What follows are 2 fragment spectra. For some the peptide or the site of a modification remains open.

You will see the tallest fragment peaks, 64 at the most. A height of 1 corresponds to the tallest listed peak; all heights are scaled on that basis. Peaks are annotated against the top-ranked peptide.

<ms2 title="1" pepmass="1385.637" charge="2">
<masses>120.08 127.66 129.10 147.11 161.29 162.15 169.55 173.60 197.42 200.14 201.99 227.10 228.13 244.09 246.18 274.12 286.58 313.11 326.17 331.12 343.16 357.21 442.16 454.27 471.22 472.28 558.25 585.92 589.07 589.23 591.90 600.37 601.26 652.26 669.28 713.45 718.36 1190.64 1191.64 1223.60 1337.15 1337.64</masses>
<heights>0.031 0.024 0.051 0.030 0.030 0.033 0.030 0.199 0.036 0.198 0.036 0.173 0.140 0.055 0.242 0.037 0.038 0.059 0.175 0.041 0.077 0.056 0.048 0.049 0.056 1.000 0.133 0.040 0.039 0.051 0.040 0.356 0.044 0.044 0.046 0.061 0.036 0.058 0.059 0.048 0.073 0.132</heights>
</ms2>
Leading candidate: no confident match

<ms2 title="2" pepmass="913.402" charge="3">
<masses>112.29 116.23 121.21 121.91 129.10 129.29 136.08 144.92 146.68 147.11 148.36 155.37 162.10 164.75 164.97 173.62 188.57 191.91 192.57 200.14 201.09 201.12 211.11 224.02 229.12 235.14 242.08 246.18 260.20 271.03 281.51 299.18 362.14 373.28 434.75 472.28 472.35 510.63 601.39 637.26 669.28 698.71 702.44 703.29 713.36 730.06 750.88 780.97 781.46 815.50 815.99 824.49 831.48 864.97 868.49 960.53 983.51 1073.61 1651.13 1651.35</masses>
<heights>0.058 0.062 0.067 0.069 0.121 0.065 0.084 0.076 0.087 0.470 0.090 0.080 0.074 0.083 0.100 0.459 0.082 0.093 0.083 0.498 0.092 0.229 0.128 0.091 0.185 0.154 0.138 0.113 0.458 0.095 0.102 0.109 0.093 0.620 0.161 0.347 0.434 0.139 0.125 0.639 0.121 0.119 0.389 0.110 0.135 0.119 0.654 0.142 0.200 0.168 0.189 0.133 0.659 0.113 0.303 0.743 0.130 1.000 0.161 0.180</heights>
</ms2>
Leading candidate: not identified

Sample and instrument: Recorded for this sample: run type: standard; material: synthetic phosphopeptide library; library pool: 2. The peptides are synthetic standards.